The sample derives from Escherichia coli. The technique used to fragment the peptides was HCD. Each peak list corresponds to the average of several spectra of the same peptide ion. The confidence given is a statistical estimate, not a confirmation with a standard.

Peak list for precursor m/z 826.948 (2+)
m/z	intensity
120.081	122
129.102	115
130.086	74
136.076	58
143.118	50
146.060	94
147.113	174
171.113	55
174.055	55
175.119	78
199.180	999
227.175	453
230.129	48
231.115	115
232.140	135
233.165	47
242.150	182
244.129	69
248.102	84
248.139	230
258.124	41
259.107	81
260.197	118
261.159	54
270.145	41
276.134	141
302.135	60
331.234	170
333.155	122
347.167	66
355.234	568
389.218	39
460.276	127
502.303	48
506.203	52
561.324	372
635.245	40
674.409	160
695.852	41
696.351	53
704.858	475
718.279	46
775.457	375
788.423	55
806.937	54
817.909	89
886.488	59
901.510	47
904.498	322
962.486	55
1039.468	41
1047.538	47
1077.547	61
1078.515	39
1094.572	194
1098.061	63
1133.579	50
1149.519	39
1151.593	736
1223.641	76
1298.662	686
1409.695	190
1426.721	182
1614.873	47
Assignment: LIQFGW(+3.99)ETITEALK
Chance of being right: 99%
Close rivals: none
Monoisotopic mass: 1651.8821 Da; Share of listed intensity explained: 80%; Backbone bonds with an ion: 12 of 13; Protein: Ketol-acid reductoisomerase (NADP(+)) (ilvC, P05793); Species: Escherichia coli
Ion assignments: {"120.081": "F immonium", "129.102": "y1-H2O", "130.086": "y1-NH3", "147.113": "y1", "199.180": "a2", "227.175": "b2", "242.150": "int(IQ)", "248.102": "int(GW(+3.99))", "248.139": "int(QF-CO)", "260.197": "y2", "276.134": "int(QF)", "302.135": "int(TEA)", "331.234": "y3", "333.155": "int(QFG)", "355.234": "b3", "389.218": "int(IQF)", "460.276": "y4", "502.303": "b4", "561.324": "y5", "674.409": "y6", "704.858": "y12-H2O^2", "775.457": "y7", "886.488": "y8-H2O", "904.498": "y8", "1077.547": "y9-NH3", "1094.572": "y9", "1133.579": "y10-H2O", "1151.593": "y10", "1298.662": "y11", "1409.695": "y12-NH3", "1426.721": "y12"}